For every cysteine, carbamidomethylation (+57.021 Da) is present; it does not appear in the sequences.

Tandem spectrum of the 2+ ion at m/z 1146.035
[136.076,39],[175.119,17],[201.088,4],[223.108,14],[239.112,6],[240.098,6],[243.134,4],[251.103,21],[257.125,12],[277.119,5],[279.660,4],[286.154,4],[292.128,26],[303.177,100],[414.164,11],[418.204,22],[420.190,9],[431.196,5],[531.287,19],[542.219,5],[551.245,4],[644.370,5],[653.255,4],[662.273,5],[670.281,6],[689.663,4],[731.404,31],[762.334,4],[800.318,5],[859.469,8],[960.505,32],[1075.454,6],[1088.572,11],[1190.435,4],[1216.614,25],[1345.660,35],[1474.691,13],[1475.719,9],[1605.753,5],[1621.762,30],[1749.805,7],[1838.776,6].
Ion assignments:
ion	m/z
Imm-Y	136.076
y(1)	175.119
a(2)	223.108
b(2)	251.103
internal-QQ	257.125
internal-FE	277.119
y(2)-NH3	286.154
internal-YQ	292.128
y(2)	303.177
b(3)	414.164
y(3)	418.204
internal-YQQ	420.190
y(4)	531.287
b(4)	542.219
y(5)	644.370
b(5)-NH3	653.255
b(5)	670.281
y(6)	731.404
b(6)-NH3	800.318
y(7)	859.469
y(8)	960.505
b(8)	1075.454
y(9)	1088.572
y(10)	1216.614
y(11)	1345.660
y(12)	1474.691
y(13)	1621.762
y(14)	1749.805
Proposed peptides:
  SYYQQFEEQQTQSLLDQR | 99%
Modifications: none | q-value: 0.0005 | Protein match: U1 small nuclear ribonucleoprotein C (LOC100822246, I1HZD7) | Species: Brachypodium distachyon | Order not fixed by the main ion series: S1-Y2

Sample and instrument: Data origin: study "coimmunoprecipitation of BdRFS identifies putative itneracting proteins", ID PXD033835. The sample was obtained from Brachypodium distachyon. Conditions of this sample: material: leaf; health: healthy; extract: co-immunoprecipitation eluate, in-gel trypsin digest. Proteins were cut into peptides with trypsin. What were the spectra measured on? Q Exactive HF. Peaks come from MaxQuant's processed lists, in which most multiply charged fragments are given as 1+.